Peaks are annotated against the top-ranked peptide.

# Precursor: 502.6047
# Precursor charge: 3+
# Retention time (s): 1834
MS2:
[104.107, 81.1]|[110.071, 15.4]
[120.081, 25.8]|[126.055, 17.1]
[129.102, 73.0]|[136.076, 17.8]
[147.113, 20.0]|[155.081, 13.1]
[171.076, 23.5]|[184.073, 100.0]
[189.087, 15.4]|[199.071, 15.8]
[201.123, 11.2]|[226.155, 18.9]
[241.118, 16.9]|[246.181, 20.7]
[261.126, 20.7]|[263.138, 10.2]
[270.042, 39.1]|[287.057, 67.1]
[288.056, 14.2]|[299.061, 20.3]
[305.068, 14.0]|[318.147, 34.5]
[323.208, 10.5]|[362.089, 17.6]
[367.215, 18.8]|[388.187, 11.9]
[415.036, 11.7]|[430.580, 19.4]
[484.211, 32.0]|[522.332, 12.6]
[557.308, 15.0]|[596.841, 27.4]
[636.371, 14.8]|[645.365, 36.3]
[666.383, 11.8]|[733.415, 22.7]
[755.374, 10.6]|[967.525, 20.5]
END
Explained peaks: imm(F) (120.081); y1-H2O (129.102); imm(Y) (136.076); y1 (147.113); a2 (189.087); b2-H2O (199.071); y2 (246.181); int. PPK (323.208); y6^2+ (367.215); y11^3+ (430.580); y4 (522.332); int. PPKFS (557.308); y10^2+ (596.841); y5 (636.371); y11^2+ (645.365); b7-H2O (755.374); y8 (967.525)
Match: ESPPKFSPNYIVK (99%)
Mods: none | Formula: C71H108N16O20 | Precursor error: -0.2 ppm | Bond coverage: 8 of 12 | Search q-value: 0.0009 | Source protein: Cysteine proteinase COT44-like (LOC103506723, A0A1S3CWP8) | Protein positions: 13-25 | Taxon: Diaphorina citri | Order not fixed by the main ion series: E1-S2, P4-K5, F6-S7, Y10-I11

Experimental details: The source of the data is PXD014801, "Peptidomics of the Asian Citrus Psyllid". The sample was obtained from Diaphorina citri. The study develops methods to extract endogenous peptides from the Asian citrus psyllid, the insect vector of the bacteria causing Huanglongbing, and describes its native peptidome with a focus on candidate neuropeptides. Phenol, chloroform/methanol and TCA/acetone extraction methods were compared. Note that the peptides were measured with no protease digestion. The data come from Orbitrap Fusion Lumos.